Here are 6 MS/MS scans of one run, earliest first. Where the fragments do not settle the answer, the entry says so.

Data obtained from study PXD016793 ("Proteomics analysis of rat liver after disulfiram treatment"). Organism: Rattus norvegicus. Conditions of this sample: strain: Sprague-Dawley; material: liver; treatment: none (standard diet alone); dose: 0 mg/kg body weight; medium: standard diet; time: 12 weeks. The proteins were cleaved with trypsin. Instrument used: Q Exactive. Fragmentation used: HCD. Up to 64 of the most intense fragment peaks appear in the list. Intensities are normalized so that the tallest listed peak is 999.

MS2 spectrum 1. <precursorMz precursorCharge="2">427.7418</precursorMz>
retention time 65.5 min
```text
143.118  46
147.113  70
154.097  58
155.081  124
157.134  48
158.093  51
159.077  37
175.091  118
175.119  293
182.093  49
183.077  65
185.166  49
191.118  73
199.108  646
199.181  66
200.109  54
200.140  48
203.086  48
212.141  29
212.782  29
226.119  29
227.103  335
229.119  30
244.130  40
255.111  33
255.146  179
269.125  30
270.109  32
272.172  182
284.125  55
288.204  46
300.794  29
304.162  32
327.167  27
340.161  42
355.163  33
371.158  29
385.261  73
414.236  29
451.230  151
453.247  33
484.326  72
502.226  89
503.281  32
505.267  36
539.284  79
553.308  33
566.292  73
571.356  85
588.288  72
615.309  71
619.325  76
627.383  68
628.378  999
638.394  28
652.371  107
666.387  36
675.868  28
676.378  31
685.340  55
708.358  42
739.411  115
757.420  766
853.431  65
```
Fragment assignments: [(175.119, "y1 +R"), (272.172, "y2 +P"), (484.326, "y4 +VI"), (571.356, "y5 +S"), (628.378, "y6 +G"), (757.420, "y7 +E"), (227.103, "b2 +PE"), (284.125, "b3 +G"), (371.158, "b4 +S"), (158.093, "y1-NH3"), (255.146, "y2-NH3"), (739.411, "y7-H2O"), (199.108, "a2"), (226.119, "internal-GSV-H2O"), (244.130, "internal-GSV"), (200.109, "a2 13C")]
Call: PEGSVIPR
Confidence: 0.99
Species: Rattus norvegicus; Precursor neutral mass: 853.469 Da; Peptide ends: one end was not made by the enzyme

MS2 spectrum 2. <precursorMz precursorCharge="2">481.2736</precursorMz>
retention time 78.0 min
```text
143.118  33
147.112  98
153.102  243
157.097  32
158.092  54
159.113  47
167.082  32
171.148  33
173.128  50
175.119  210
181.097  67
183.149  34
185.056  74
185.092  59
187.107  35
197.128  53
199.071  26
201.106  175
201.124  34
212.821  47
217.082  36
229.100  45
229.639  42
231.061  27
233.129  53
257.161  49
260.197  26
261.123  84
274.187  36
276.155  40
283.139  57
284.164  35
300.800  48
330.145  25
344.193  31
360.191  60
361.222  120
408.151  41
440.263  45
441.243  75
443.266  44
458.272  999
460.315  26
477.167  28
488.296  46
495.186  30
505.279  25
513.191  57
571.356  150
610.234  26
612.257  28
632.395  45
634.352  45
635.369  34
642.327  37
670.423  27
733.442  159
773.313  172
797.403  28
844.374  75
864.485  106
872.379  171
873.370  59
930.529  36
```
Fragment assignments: [(147.112, "y1 +K"), (260.197, "y2 +L"), (460.315, "y4 +SL"), (632.395, "y6 +AT"), (733.442, "y7 +T"), (864.485, "y8 +M"), (229.100, "b2 +PM"), (330.145, "b3 +T"), (201.106, "a2")]
Call: PMTATSLLK
Confidence: 0.80
Precursor neutral mass: 960.533 Da

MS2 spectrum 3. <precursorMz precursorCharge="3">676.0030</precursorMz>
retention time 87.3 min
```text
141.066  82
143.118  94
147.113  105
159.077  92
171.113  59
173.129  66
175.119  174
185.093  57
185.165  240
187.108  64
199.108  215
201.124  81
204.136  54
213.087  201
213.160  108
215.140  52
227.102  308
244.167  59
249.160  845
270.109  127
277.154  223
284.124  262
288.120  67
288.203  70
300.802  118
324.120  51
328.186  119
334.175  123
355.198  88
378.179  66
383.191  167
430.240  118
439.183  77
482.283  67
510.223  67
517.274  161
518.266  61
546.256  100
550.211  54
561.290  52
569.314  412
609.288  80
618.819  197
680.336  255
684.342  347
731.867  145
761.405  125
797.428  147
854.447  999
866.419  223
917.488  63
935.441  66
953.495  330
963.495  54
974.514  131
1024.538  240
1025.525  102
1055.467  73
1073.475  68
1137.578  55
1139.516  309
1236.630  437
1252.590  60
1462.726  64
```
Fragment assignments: [(175.119, "y1 +R"), (288.203, "y2 +I"), (482.283, "y4 +GH"), (569.314, "y5 +S"), (684.342, "y6 +D"), (797.428, "y7 +L"), (854.447, "y8 +G"), (1236.630, "y12"), (618.819, "y12^2"), (1462.726, "y14 +PE"), (731.867, "y14^2"), (277.154, "b2 +YL"), (334.175, "b3 +G"), (1073.475, "b10"), (561.290, "y11-H2O^2"), (866.419, "y17-H2O^2"), (546.256, "b5-H2O"), (1055.467, "b10-H2O"), (249.160, "a2"), (141.066, "internal-GT-H2O"), (143.118, "internal-LG-CO"), (159.077, "internal-GT"), (171.113, "internal-LG"), (185.093, "internal-PD-CO"), (199.108, "internal-Q[Deamidated]P-CO"), (213.087, "internal-PD"), (227.102, "internal-Q[Deamidated]P"), (270.109, "internal-GTQ[Deamidated]-H2O"), (284.124, "internal-PDA"), (288.120, "internal-GTQ[Deamidated]"), (383.191, "internal-PDAV"), (439.183, "internal-PEPD"), (609.288, "internal-PEPDAV")]
Call: YLGTQ[Deamidated]PEPDAVGLDSGHIR
Confidence: 0.80
Lower-ranked matches: YLGTQPEPDAVGLDSGHIR picked at isotope +1, 0.15
A deamidated peptide is hard to tell from a heavier isotope of the unmodified one.
Species: Rattus norvegicus; Precursor neutral mass: 2024.987 Da

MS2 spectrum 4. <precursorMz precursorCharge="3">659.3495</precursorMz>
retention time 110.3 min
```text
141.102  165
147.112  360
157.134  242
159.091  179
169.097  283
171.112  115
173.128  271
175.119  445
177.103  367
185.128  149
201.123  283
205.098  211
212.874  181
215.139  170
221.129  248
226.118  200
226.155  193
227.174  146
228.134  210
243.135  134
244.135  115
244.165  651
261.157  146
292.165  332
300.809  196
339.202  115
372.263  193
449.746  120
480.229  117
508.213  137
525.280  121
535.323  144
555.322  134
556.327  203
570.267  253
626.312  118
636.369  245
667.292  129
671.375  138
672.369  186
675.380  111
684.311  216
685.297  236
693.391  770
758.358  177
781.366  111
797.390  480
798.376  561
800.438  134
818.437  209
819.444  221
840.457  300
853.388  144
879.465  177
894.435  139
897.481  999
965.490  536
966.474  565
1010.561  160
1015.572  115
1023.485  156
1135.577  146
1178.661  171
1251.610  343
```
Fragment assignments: [(147.112, "y1 +K"), (244.165, "y2 +P"), (372.263, "y3 +K"), (535.323, "y4 +Y"), (636.369, "y5 +T"), (693.391, "y6 +G"), (840.457, "y7 +F"), (897.481, "y8 +G"), (1010.561, "y9 +L"), (1178.661, "y11 +PA"), (228.134, "b2 +LN"), (684.311, "b6"), (797.390, "b7 +I"), (894.435, "b8 +P"), (965.490, "b9 +A"), (1135.577, "b11 +LG"), (226.155, "y2-H2O"), (675.380, "y6-H2O"), (879.465, "y8-H2O"), (667.292, "b6-NH3"), (339.202, "internal-PALG")]
Call: LNDGHFIPALGFGTYKPK picked at isotope +1
Confidence: 0.65
Lower-ranked matches: LN[Deamidated]DGHFIPALGFGTYKPK, 0.15
A deamidated peptide is hard to tell from a heavier isotope of the unmodified one.
Precursor neutral mass: 1975.027 Da (M+1 peak)

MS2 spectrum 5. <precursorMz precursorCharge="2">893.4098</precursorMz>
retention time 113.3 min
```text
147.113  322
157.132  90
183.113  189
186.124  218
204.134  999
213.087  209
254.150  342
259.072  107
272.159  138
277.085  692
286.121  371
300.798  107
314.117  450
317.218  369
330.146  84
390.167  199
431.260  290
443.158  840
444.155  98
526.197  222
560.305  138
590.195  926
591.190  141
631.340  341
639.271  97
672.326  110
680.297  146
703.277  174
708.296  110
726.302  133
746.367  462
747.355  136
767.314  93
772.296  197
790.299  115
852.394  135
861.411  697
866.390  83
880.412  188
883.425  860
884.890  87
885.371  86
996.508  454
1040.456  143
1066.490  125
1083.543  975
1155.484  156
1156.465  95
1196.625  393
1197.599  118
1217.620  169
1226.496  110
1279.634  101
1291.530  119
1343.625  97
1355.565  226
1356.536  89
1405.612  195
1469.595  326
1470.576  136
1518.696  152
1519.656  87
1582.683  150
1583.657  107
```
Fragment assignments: [(147.113, "y1 +K"), (204.134, "y2 +G"), (317.218, "y3 +L"), (431.260, "y4 +N"), (560.305, "y5 +E"), (631.340, "y6 +A"), (746.367, "y7 +D"), (883.425, "y8 +H"), (996.508, "y9 +L"), (1083.543, "y10 +S"), (1196.625, "y11 +L"), (314.117, "b3 +C[Pyro-carbamidomethyl]GI"), (443.158, "b4 +E"), (590.195, "b5 +M[Oxidation]"), (703.277, "b6 +L"), (1040.456, "b9 +SLH"), (1155.484, "b10 +D"), (1355.565, "b12 +AE"), (1469.595, "b13 +N"), (1582.683, "b14 +L"), (186.124, "y2-H2O"), (526.197, "b5-CH4SO"), (772.296, "b7-H2O"), (1405.612, "b13-CH4SO"), (726.302, "b13-H2O^2"), (1518.696, "b14-CH4SO"), (286.121, "a3"), (861.411, "p-CH4SO^2"), (884.890, "p-NH3^2"), (259.072, "internal-EM[Oxidation]-H2O"), (277.085, "internal-EM[Oxidation]"), (390.167, "internal-IEM[Oxidation]")]
Call: C[Pyro-carbamidomethyl]GIEM[Oxidation]LSLHDAENLGK
Confidence: 0.70
Precursor neutral mass: 1784.805 Da

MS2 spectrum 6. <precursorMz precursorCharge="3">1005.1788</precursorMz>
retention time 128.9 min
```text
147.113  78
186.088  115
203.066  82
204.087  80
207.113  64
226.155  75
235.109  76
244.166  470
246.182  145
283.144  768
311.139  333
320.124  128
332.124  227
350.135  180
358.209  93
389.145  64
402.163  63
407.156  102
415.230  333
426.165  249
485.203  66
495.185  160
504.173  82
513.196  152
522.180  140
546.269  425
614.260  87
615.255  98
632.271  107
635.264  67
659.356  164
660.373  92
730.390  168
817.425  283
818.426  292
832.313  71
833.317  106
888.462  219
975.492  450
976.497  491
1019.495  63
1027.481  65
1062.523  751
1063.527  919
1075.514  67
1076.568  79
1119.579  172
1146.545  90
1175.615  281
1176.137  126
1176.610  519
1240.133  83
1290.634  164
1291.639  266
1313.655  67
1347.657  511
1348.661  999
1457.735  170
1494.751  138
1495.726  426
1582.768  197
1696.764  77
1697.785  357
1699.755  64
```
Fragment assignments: [(147.113, "y1 +K"), (246.182, "y2 +V"), (976.497, "y9"), (1119.579, "y21^2"), (1176.137, "y22^2 +I"), (1240.133, "y23^2 +Q"), (186.088, "b2 +GQ"), (975.492, "b9"), (1062.523, "b20^2"), (1348.661, "y25-NH3^2")]
Call: GQNSFQISLEISYTGSRPASNMVIADVK picked at isotope +1
Confidence: 0.60
Precursor neutral mass: 3012.515 Da (M+1 peak)